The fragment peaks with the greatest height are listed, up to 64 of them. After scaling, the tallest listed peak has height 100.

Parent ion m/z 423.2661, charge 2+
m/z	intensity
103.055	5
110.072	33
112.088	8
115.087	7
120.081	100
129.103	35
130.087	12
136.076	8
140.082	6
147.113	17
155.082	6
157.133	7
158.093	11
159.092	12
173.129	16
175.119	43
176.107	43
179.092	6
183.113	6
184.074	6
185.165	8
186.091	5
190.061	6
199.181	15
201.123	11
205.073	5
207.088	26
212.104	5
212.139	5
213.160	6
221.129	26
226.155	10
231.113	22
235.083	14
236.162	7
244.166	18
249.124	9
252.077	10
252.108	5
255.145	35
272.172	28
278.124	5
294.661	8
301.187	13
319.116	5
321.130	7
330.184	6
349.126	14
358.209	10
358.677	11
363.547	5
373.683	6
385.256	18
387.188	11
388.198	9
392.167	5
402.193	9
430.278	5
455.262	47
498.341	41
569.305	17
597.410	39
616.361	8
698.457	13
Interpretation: FTVLIPR
Reliability: 0.99
Modified residues: none; Chemical formula: C41H68N10O9; Monoisotopic mass: 844.5171 Da; Error: +0.7 ppm; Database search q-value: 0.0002; Protein: Probable endonuclease LCL3 (NCU02134, Q7SE42); Protein positions: 497-503; Taxon: Neurospora crassa; Order not fixed by the main ion series: none
Ions assigned:
  120.081 immonium F
  175.119 y1+
  498.341 y4+
  597.410 y5+
  255.145 y2-NH3+
  272.172 y2+
  221.129 a2+
  231.113 b2-H2O+
  385.256 y3+
  173.129 int(TV-CO)
  698.457 y6+
  158.093 y1-NH3+
  201.123 int(TV)
  249.124 b2+
  112.088 immonium R-NH3
  185.165 int(VL-CO)
  213.160 int(VL)
  183.113 int(TV-H2O)
  330.184 b3-H2O+

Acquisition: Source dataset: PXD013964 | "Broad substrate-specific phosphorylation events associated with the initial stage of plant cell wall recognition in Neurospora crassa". Sampled organism(s): Neurospora crassa. Sample details: strain: FGSC 2489; genotype: wild type; medium: Vogel's salts, pre-grown on 2% sucrose; treatment: glucomannodextrins; dose: 2 mM; time: 2 minute; extract: IMAC phosphopeptide enrichment. Proteolysis: trypsin. The experiment used Q Exactive as its mass spectrometer.